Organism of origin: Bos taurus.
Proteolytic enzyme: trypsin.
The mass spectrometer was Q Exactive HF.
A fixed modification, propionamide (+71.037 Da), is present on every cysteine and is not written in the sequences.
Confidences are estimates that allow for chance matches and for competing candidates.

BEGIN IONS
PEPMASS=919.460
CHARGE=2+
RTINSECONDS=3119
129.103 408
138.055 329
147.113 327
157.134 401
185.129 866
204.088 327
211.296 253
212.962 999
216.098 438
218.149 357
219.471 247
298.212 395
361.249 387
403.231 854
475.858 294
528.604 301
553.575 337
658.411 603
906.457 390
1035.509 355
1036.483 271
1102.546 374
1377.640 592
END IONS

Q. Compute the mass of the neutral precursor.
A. By the relation M = (m/z − 1.00728) × 2, M is 1836.905 Da.

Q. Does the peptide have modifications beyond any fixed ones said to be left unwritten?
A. No modification to report.

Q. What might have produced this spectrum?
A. AIIYNNNEDFQIGQAK
Posterior probability: 99%
Next best: none found

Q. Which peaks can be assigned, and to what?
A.
129.103,y(1)-H2O
147.113,y(1)
157.134,a(2)
185.129,b(2)
218.149,y(2)
298.212,b(3)
403.231,y(4)
906.457,y(8)
1035.509,y(9)
1377.640,y(12)

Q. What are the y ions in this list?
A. y1, y2, y4, y8, y9 and y12.

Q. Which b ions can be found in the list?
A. b2 and b3.

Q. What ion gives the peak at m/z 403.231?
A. The ion y(4) accounts for m/z 403.231: the last 4 residues (GQAK), charge 1+.

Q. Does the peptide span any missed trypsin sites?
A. No site was missed.